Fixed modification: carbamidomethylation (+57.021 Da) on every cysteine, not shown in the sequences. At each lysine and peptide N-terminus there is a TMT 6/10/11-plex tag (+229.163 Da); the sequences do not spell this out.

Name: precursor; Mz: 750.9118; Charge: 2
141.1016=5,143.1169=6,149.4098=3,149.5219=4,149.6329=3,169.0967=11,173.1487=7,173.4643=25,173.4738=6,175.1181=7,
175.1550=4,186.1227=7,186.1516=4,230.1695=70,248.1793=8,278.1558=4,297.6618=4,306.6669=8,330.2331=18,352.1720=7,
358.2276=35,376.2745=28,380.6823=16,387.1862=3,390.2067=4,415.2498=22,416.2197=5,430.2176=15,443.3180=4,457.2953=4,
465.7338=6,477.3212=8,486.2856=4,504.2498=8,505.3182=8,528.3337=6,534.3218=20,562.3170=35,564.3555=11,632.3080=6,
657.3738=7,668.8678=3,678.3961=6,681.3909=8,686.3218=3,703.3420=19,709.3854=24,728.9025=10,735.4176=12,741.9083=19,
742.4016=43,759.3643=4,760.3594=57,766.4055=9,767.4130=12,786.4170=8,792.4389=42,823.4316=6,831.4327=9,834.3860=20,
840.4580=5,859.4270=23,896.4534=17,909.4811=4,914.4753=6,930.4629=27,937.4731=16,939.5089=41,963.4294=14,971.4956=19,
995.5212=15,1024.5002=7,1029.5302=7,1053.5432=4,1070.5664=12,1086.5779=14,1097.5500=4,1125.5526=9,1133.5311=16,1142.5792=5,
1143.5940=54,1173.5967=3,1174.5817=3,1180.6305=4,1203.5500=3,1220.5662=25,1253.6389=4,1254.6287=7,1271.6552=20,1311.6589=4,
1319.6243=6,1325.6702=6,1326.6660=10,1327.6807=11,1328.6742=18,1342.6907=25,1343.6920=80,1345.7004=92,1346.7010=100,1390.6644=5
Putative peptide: QGFFGGNSTK (99%)
Modifications: only the fixed ones | Calculated mass: 1499.8138 Da | Precursor error: -3.2 ppm | Intensity explained: 37% | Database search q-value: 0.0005 | Source protein: fumarate reductase (NADH) (CTHT_0054940, G0SBV6) | Protein's organism: Chaetomium thermophilum | Stretches of unproven order: none
Peaks accounted for:
230.17  tag ion
1143.59  y9
742.40  parent-NH3^2+
792.44  y6
939.51  y7
358.23  b1
562.32  b3
376.27  y1
709.39  b4
415.25  b2
534.32  a3
741.91  parent-H2O^2+
330.23  a1
937.47  b7
1086.58  y8
735.42  y5
564.36  y3
1125.55  b9
766.41  b5
681.39  a4
477.32  y2
1024.50  b8
678.40  y4
823.43  b6
1097.55  a9
909.48  a7
Apparently also in the isolation window: AANCGGVAVSGLEMAQNSQR, charge 3, m/z 750.37; its peaks: y1 175.12, y3 390.21, b3 486.29, y4 504.25, y5 632.31, b5 703.34, b6 760.36, y7 834.39, b7 859.43, b8 930.46, y8 963.43, b9 1029.53, y10 1133.53, y11 1220.57, y13 1390.66

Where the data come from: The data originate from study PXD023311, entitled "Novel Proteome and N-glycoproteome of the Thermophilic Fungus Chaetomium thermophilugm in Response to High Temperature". Origin (species): Thermochaetoides thermophila. The sample: strain: CGMCC 3.17990; material: mycelium; medium: CCM medium; time: 3 days growth; temperature: 30, 50 and 55 °C mixed in one TMT set; fraction: 5. Peptides were generated by digestion with trypsin. Spectra from Q Exactive Plus, fragmentation method HCD.